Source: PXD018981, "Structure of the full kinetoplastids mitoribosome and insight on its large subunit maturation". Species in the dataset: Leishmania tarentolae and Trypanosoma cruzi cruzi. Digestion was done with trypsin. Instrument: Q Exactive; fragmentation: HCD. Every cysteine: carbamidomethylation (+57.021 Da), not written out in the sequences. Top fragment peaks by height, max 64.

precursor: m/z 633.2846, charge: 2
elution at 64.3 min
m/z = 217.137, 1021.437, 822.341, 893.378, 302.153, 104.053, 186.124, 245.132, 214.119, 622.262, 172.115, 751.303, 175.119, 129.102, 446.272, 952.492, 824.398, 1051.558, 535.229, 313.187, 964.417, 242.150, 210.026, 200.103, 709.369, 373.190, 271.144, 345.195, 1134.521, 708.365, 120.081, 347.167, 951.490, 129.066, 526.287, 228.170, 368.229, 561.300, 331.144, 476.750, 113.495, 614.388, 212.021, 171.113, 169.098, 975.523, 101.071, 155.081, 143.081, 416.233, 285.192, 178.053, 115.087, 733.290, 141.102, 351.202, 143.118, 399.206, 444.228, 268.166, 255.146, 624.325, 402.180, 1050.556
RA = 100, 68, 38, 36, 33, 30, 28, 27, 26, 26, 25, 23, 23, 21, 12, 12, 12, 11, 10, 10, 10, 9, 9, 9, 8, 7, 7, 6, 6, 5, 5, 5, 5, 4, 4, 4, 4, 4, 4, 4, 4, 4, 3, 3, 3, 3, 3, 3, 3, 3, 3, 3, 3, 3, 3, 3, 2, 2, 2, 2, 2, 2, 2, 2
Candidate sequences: {"MLGAAAESGMGDR": "99%"}
Modifications: none
Formula: C49H84N16O19S2
Theoretical neutral mass: 1264.5540 Da
Precursor error: +0.5 ppm
Explained intensity: 70%
Backbone bonds with an ion: 10 of 12
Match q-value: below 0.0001
Protein match: Dehydrogenase-like protein (LtaPh_2510800, A0A640KNF0)
Location: 303-315
Species: Leishmania tarentolae
Neutral mass: 1264.555 Da
Ions assigned: 175.119 -> y1, 347.167 -> y3, 535.229 -> y5, 622.262 -> y6, 751.303 -> y7, 822.341 -> y8, 893.378 -> y9, 964.417 -> y10, 1021.437 -> y11, 1134.521 -> y12, 245.132 -> b2, 302.153 -> b3, 373.190 -> b4, 444.228 -> b5, 733.290 -> y7-H2O, 217.137 -> a2, 345.195 -> a4, 416.233 -> a5, 101.071 -> GA-CO internal, 115.087 -> AA-CO internal, 129.066 -> GA internal, 143.081 -> AA internal, 143.118 -> LG-CO internal, 171.113 -> LG internal, 200.103 -> GAA internal, 214.119 -> AAA internal, 242.150 -> LGA internal, 313.187 -> LGAA internal, 104.053 -> imm M